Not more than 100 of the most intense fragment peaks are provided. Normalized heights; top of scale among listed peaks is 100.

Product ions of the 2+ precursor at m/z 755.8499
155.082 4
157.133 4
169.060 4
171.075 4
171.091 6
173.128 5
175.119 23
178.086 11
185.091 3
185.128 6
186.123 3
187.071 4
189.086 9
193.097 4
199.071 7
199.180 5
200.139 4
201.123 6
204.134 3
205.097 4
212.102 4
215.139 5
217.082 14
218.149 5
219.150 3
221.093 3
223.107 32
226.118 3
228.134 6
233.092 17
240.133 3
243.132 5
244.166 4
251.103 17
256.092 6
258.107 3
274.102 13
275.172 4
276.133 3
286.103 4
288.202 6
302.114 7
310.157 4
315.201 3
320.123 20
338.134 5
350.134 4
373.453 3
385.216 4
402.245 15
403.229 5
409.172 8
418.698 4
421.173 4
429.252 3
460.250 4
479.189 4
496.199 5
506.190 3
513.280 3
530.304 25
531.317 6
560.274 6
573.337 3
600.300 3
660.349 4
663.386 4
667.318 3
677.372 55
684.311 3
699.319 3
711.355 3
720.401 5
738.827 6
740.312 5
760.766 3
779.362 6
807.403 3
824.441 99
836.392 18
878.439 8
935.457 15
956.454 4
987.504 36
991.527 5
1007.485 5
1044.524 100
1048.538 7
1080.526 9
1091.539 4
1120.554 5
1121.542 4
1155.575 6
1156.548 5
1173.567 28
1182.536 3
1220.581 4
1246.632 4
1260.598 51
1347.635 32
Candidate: YSSEGYFFQNIR (very high, 99%)
Molecular formula: C70H95N17O21
Precursor mass error: -2.4 ppm
Intensity explained: 67%
Bond coverage: 11 of 11
Observed mass: 1509.685 Da
Peak assignments:
- 175.12: y1+
- 288.20: y2+
- 402.25: y3+
- 530.30: y4+
- 677.37: y5+
- 824.44: y6+
- 987.50: y7+
- 1044.52: y8+
- 1173.57: y9+
- 1260.60: y10+
- 1347.64: y11+
- 251.10: b2+
- 338.13: b3+
- 385.22: y3-NH3+
- 513.28: y4-NH3+
- 660.35: y5-NH3+
- 1156.55: y9-NH3+
- 233.09: b2-H2O+
- 320.12: b3-H2O+
- 506.19: b5-H2O+
- 223.11: a2+
- 169.06: int(EG-H2O)
- 187.07: int(EG)
- 189.09: int(SE-CO)
- 193.10: int(GY-CO)
- 199.07: int(SE-H2O)
- 200.14: int(NI-CO)
- 217.08: int(SE)
- 221.09: int(GY)
- 228.13: int(NI)
- 256.09: int(SEG-H2O)
- 274.10: int(SEG)
- 276.13: int(FQ)
- 350.13: int(EGY)

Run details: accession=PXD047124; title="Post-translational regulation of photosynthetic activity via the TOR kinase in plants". Sample source (organism): Nicotiana benthamiana. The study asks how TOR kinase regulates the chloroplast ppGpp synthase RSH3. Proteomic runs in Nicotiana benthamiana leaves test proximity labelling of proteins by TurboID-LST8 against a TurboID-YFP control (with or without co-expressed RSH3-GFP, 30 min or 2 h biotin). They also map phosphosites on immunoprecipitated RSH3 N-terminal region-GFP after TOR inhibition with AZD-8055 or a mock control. Recorded for this sample: material: leaf; treatment: biotin labelling; extract: streptavidin enrichment of biotinylated proteins. For digestion, trypsin was used. Data were collected with HCD fragmentation on Q Exactive.